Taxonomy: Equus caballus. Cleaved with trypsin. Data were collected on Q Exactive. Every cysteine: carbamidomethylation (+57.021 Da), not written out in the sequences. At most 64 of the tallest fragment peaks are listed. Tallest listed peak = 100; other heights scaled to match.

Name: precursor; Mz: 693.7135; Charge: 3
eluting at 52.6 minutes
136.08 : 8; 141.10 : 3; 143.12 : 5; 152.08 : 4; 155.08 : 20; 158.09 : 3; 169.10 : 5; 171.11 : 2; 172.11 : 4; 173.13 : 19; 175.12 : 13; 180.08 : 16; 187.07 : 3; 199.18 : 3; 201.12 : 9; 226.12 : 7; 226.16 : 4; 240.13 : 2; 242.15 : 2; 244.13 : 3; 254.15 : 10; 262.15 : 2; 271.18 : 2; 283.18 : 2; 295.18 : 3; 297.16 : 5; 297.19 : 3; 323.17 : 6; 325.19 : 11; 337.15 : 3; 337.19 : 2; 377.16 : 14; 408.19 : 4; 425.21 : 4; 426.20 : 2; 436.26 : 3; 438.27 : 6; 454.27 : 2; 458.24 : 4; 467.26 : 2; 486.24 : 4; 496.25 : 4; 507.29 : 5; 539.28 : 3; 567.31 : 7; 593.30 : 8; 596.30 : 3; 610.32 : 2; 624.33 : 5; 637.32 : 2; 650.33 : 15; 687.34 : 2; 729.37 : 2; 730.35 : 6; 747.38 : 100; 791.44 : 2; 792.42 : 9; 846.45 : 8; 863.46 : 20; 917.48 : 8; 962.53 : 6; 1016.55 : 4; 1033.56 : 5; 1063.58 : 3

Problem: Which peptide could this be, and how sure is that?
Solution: SLPGVAIEGPAAVAVPGPAYSR (99%)

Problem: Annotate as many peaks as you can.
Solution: 175.12 is y1, 262.15 is y2, 425.21 is y3, 496.25 is y4, 593.30 is y5, 297.16 is y5++, 650.33 is y6, 747.38 is y7, 846.45 is y8, 917.48 is y9, 1016.55 is y10, 201.12 is b2, 454.27 is b5, 1063.58 is b12, 158.09 is y1-NH3, 408.19 is y3-NH3, 729.37 is y7-H2O, 730.35 is y7-NH3, 337.19 is b4-H2O, 436.26 is b5-H2O, 507.29 is b6-H2O, 173.13 is a2, 141.10 is internal-PA-CO, 143.12 is internal-VA-CO, 155.08 is internal-PG, 169.10 is internal-PA, 171.11 is internal-VA, 187.07 is internal-EG, 226.12 is internal-GPA, 240.13 is internal-PAA, 242.15 is internal-AAV, 254.15 is internal-PGV, 323.17 is internal-PGPA, 325.19 is internal-PGVA, 438.27 is internal-PGVAI, 486.24 is internal-PGPAY, 567.31 is internal-PGVAIE, 136.08 is imm(Y)

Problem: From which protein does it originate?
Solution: Heat shock protein beta-1 (HSPB1, A0A3Q2GTN6), residues 58 to 79.

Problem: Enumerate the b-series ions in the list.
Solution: b2, b5 and b12.

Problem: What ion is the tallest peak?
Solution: The peak at m/z 747.38 is the ion y7, which here means the last 7 residues (PGPAYSR), charge 1+.